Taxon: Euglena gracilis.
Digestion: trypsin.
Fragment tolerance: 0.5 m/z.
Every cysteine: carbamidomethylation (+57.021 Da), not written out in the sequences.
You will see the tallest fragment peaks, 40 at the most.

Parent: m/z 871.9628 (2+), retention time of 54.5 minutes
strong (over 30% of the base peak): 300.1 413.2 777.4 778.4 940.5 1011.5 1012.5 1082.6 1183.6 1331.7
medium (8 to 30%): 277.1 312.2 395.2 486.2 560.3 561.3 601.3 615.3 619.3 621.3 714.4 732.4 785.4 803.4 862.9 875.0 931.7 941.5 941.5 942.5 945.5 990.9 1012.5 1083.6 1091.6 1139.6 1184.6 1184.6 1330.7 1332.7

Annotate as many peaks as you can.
{"b3": 300.1, "b4-H2O": 395.2, "b4": 413.2, "b5": 560.3, "y5": 621.3, "b7-H2O": 714.4, "b7": 732.4, "y7": 777.4, "y7 13C": 778.4, "b8-H2O": 785.4, "b8": 803.4, "p-H2O++": 862.9, "y8": 940.5, "y8 13C": 941.5, "y9": 1011.5, "y9 13C": 1012.5, "y10": 1082.6, "y10 13C": 1083.6, "y11": 1183.6, "y11 13C": 1184.6, "y12": 1330.7}

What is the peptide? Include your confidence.
EVAIFTAAYGVFEVAR
Conf.: almost certain

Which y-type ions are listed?
y5, y7, y8, y9, y10, y11 and y12.